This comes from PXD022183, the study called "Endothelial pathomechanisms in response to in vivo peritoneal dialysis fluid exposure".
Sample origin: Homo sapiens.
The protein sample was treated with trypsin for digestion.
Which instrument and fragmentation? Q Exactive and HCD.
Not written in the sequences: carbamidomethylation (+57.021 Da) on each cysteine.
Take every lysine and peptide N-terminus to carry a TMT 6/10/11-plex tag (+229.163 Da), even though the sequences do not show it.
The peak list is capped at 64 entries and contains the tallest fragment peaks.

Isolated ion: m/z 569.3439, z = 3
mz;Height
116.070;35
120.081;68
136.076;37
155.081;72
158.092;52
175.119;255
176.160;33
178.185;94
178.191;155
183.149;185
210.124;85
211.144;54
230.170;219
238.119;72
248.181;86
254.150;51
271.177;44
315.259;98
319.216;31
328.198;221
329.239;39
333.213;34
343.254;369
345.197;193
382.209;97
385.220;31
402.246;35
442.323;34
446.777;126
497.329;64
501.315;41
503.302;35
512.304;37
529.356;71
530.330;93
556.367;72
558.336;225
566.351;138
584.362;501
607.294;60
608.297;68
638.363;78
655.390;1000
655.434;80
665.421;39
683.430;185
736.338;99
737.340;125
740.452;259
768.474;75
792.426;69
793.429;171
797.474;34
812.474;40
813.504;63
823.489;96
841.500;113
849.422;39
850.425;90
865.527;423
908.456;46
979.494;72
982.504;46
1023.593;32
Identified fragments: 175.119 -> y1 | 402.246 -> y3 | 501.315 -> y4 | 558.336 -> y5 | 655.390 -> y6 | 328.198 -> y6^2 | 768.474 -> y7 | 865.527 -> y8 | 1023.593 -> y10 | 512.304 -> y10^2 | 343.254 -> b1 | 497.329 -> b3 | 584.362 -> b4 | 683.430 -> b5 | 740.452 -> b6 | 841.500 -> b7 | 158.092 -> y1-NH3 | 385.220 -> y3-NH3 | 638.363 -> y6-NH3 | 566.351 -> b4-H2O | 665.421 -> b5-H2O | 823.489 -> b7-H2O | 315.259 -> a1 | 556.367 -> a4 | 655.434 -> a5 | 813.504 -> a7 | 155.081 -> int. PG | 183.149 -> int. PL-CO | 211.144 -> int. PL | 254.150 -> int. PGV | 382.209 -> int. PGVQ | 230.170 -> cleaved tag
Match: LPGSVGTPLPGVQVR
Reliability: near certain
Elemental formula: C74[13C]4H133N20[15N]O21
Matched intensity: 69%
Backbone bonds with an ion: 12 of 14
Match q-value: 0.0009
From protein: Malonate--CoA ligase ACSF3, mitochondrial (ACSF3, Q4G176)
Position in protein: 374-388
Observed mass: 1705.010 Da